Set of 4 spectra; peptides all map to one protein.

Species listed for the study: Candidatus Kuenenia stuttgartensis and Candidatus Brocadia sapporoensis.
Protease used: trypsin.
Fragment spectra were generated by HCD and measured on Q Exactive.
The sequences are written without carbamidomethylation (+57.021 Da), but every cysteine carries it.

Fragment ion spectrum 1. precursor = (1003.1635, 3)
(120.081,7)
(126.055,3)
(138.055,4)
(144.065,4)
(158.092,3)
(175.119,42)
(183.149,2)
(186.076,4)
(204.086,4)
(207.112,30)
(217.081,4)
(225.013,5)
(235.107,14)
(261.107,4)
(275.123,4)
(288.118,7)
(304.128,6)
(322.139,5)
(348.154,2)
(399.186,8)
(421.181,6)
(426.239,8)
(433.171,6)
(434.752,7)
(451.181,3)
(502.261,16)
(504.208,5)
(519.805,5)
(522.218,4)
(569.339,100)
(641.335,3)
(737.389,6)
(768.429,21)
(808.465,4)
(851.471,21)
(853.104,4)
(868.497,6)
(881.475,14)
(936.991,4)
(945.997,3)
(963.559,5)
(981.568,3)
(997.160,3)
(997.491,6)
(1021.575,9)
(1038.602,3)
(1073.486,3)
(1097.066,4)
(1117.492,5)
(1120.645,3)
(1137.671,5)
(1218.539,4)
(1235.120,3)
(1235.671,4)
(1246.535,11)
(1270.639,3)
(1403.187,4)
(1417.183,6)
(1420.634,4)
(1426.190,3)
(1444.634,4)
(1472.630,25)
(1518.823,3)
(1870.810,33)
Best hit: SFSEAFEYREPEPSVDVGLPLRPTER (almost certain, 99%)
Peak annotations:
(120.081,7) (F immonium)
(126.055,3) (none)
(138.055,4) (none)
(144.065,4) (none)
(158.092,3) (y1-NH3)
(175.119,42) (y1)
(183.149,2) (none)
(186.076,4) (none)
(204.086,4) (none)
(207.112,30) (a2)
(217.081,4) (internal SE)
(225.013,5) (none)
(235.107,14) (b2)
(261.107,4) (none)
(275.123,4) (none)
(288.118,7) (internal SEA)
(304.128,6) (b3-H2O)
(322.139,5) (b3)
(348.154,2) (internal EAF)
(399.186,8) (internal PSVD)
(421.181,6) (none)
(426.239,8) (y7-NH3 2+)
(433.171,6) (b4-H2O)
(434.752,7) (y7 2+)
(451.181,3) (b4)
(502.261,16) (y4)
(504.208,5) (b5-H2O)
(519.805,5) (y9 2+)
(522.218,4) (b5)
(569.339,100) (y10 2+)
(641.335,3) (y5-NH3)
(737.389,6) (none)
(768.429,21) (y14 2+)
(808.465,4) (none)
(851.471,21) (y7-NH3)
(853.104,4) (none)
(868.497,6) (y7)
(881.475,14) (y16 2+)
(936.991,4) (y17-H2O 2+)
(945.997,3) (y17 2+)
(963.559,5) (none)
(981.568,3) (none)
(997.160,3) (parent-H2O 3+)
(997.491,6) (parent-NH3 3+)
(1021.575,9) (y9-NH3)
(1038.602,3) (y9)
(1073.486,3) (none)
(1097.066,4) (y19-NH3 2+)
(1117.492,5) (b9)
(1120.645,3) (y10-NH3)
(1137.671,5) (y10)
(1218.539,4) (a10)
(1235.120,3) (y21-NH3 2+)
(1235.671,4) (y11-NH3)
(1246.535,11) (b10)
(1270.639,3) (y22-NH3 2+)
(1403.187,4) (none)
(1417.183,6) (b25 2+)
(1420.634,4) (none)
(1426.190,3) (none)
(1444.634,4) (a12)
(1472.630,25) (b12)
(1518.823,3) (y14-NH3)
(1870.810,33) (b16)

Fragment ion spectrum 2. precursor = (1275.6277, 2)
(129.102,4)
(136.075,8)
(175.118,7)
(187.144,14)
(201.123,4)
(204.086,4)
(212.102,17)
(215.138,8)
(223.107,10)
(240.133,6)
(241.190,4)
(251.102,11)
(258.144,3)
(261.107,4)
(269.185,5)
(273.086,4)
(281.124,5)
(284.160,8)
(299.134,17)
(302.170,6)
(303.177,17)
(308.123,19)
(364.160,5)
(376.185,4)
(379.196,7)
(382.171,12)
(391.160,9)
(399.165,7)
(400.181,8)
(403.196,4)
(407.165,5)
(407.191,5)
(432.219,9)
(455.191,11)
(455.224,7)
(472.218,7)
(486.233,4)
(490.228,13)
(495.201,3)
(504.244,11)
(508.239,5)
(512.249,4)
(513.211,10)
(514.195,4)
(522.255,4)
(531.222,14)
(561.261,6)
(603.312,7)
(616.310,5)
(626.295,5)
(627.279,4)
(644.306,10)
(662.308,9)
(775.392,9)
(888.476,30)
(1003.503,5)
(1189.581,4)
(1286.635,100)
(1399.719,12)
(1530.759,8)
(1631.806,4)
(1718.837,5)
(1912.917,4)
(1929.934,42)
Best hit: TISYGVPNSTMIPWDILTEEQR (almost certain, 99%)
Peak annotations:
(129.102,4) (none)
(136.075,8) (Y immonium)
(175.118,7) (y1)
(187.144,14) (a2)
(201.123,4) (internal IS)
(204.086,4) (none)
(212.102,17) (internal PN)
(215.138,8) (b2)
(223.107,10) (internal SY-CO)
(240.133,6) (none)
(241.190,4) (none)
(251.102,11) (internal SY)
(258.144,3) (none)
(261.107,4) (none)
(269.185,5) (none)
(273.086,4) (none)
(281.124,5) (internal PNS-H2O)
(284.160,8) (b3-H2O)
(299.134,17) (internal PNS)
(302.170,6) (b3)
(303.177,17) (y2)
(308.123,19) (internal SYG)
(364.160,5) (none)
(376.185,4) (none)
(379.196,7) (none)
(382.171,12) (none)
(391.160,9) (none)
(399.165,7) (internal PWD)
(400.181,8) (internal PNST)
(403.196,4) (none)
(407.165,5) (none)
(407.191,5) (internal SYGV)
(432.219,9) (y3)
(455.191,11) (none)
(455.224,7) (none)
(472.218,7) (none)
(486.233,4) (none)
(490.228,13) (none)
(495.201,3) (none)
(504.244,11) (b5-H2O)
(508.239,5) (none)
(512.249,4) (internal IPWD)
(513.211,10) (none)
(514.195,4) (none)
(522.255,4) (b5)
(531.222,14) (internal PNSTM)
(561.261,6) (y4)
(603.312,7) (b6-H2O)
(616.310,5) (none)
(626.295,5) (none)
(627.279,4) (none)
(644.306,10) (internal PNSTMI)
(662.308,9) (y5)
(775.392,9) (y6)
(888.476,30) (y7)
(1003.503,5) (y8)
(1189.581,4) (y9)
(1286.635,100) (y10)
(1399.719,12) (y11)
(1530.759,8) (y12)
(1631.806,4) (y13)
(1718.837,5) (y14)
(1912.917,4) (y16-NH3)
(1929.934,42) (y16)

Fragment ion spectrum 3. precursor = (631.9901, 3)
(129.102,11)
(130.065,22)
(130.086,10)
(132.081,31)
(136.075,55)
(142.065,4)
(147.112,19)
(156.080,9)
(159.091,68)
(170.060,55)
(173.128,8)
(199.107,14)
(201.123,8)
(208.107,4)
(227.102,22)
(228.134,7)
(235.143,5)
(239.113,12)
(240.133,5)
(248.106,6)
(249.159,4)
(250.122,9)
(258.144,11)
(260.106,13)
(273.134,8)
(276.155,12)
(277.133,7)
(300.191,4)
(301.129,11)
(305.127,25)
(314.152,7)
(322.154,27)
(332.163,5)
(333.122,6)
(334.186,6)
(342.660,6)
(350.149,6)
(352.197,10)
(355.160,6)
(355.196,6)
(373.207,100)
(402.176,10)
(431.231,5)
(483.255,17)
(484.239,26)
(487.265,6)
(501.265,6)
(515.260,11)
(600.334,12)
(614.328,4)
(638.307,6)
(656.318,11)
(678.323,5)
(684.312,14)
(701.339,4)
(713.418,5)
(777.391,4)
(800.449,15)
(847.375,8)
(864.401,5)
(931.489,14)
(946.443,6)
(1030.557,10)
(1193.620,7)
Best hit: WYLTHYVMSLVQPEK (almost certain, 99%)
Peak annotations:
(129.102,11) (y1-H2O)
(130.065,22) (none)
(130.086,10) (y1-NH3)
(132.081,31) (none)
(136.075,55) (Y immonium)
(142.065,4) (none)
(147.112,19) (y1)
(156.080,9) (none)
(159.091,68) (W immonium)
(170.060,55) (none)
(173.128,8) (internal SL-CO)
(199.107,14) (internal PE-CO)
(201.123,8) (internal SL)
(208.107,4) (none)
(227.102,22) (internal PE)
(228.134,7) (internal VQ)
(235.143,5) (none)
(239.113,12) (internal TH)
(240.133,5) (none)
(248.106,6) (none)
(249.159,4) (none)
(250.122,9) (none)
(258.144,11) (y2-H2O)
(260.106,13) (none)
(273.134,8) (internal HY-CO)
(276.155,12) (y2)
(277.133,7) (none)
(300.191,4) (internal SLV)
(301.129,11) (internal HY)
(305.127,25) (none)
(314.152,7) (internal MSL-H2O)
(322.154,27) (a2)
(332.163,5) (internal MSL)
(333.122,6) (none)
(334.186,6) (internal LTH-H2O)
(342.660,6) (none)
(350.149,6) (b2)
(352.197,10) (internal LTH)
(355.160,6) (internal QPE)
(355.196,6) (y3-H2O)
(373.207,100) (y3)
(402.176,10) (internal THY)
(431.231,5) (internal VMSL)
(483.255,17) (y4-H2O)
(484.239,26) (y4-NH3)
(487.265,6) (none)
(501.265,6) (y4)
(515.260,11) (internal YLTH)
(600.334,12) (y5)
(614.328,4) (none)
(638.307,6) (none)
(656.318,11) (none)
(678.323,5) (none)
(684.312,14) (none)
(701.339,4) (b5)
(713.418,5) (y6)
(777.391,4) (none)
(800.449,15) (y7)
(847.375,8) (none)
(864.401,5) (b6)
(931.489,14) (y8)
(946.443,6) (none)
(1030.557,10) (y9)
(1193.620,7) (y10)

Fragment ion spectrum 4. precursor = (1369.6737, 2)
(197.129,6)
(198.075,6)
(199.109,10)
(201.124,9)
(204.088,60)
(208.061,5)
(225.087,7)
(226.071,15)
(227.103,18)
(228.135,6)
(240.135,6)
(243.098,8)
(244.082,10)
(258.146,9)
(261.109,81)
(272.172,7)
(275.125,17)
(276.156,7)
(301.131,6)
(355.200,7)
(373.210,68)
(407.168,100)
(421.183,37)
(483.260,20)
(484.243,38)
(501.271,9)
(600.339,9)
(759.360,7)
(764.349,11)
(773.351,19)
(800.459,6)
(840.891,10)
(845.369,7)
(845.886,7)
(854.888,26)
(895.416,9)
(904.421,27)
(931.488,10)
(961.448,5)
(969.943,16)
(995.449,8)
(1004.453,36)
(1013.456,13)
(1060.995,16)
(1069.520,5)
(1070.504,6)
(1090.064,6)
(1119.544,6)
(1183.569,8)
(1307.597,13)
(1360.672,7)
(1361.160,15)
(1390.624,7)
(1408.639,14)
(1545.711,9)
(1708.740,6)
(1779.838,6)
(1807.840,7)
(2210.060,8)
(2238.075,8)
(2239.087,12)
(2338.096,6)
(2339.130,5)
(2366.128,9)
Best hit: ELSDDERWYLTHYVMSLVQPEK (almost certain, 99%)
Peak annotations:
(197.129,6) (none)
(198.075,6) (none)
(199.109,10) (internal PE-CO)
(201.124,9) (internal LS)
(204.088,60) (none)
(208.061,5) (none)
(225.087,7) (none)
(226.071,15) (none)
(227.103,18) (internal PE)
(228.135,6) (internal VQ)
(240.135,6) (none)
(243.098,8) (none)
(244.082,10) (none)
(258.146,9) (y2-H2O)
(261.109,81) (none)
(272.172,7) (none)
(275.125,17) (none)
(276.156,7) (y2)
(301.131,6) (internal HY)
(355.200,7) (y3-H2O)
(373.210,68) (y3)
(407.168,100) (none)
(421.183,37) (none)
(483.260,20) (y4-H2O)
(484.243,38) (y4-NH3)
(501.271,9) (y4)
(600.339,9) (y5)
(759.360,7) (none)
(764.349,11) (b12-H2O 2+)
(773.351,19) (b12 2+)
(800.459,6) (y7)
(840.891,10) (none)
(845.369,7) (b7)
(845.886,7) (b13-H2O 2+)
(854.888,26) (b13 2+)
(895.416,9) (b14-H2O 2+)
(904.421,27) (b14 2+)
(931.488,10) (y8)
(961.448,5) (none)
(969.943,16) (b15 2+)
(995.449,8) (none)
(1004.453,36) (b16-H2O 2+)
(1013.456,13) (b16 2+)
(1060.995,16) (b17-H2O 2+)
(1069.520,5) (none)
(1070.504,6) (none)
(1090.064,6) (y17 2+)
(1119.544,6) (b18 2+)
(1183.569,8) (b19 2+)
(1307.597,13) (b10)
(1360.672,7) (parent-H2O 2+)
(1361.160,15) (parent-NH3 2+)
(1390.624,7) (b11-H2O)
(1408.639,14) (b11)
(1545.711,9) (b12)
(1708.740,6) (none)
(1779.838,6) (a14)
(1807.840,7) (b14)
(2210.060,8) (a18)
(2238.075,8) (b18)
(2239.087,12) (b18 iso1)
(2338.096,6) (none)
(2339.130,5) (none)
(2366.128,9) (b19)

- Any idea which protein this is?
  C-type diheme-containing protein (KsCSTR_49500, Q1PVE1, Kuenenia stuttgartiensis).

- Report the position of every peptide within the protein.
  TISYGVPNSTMIPWDILTEEQR (102-123), SFSEAFEYREPEPSVDVGLPLRPTER (132-157), ELSDDERWYLTHYVMSLVQPEK (236-257), WYLTHYVMSLVQPEK (243-257).

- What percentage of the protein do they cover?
  Coverage = 70/260 residues = 27%.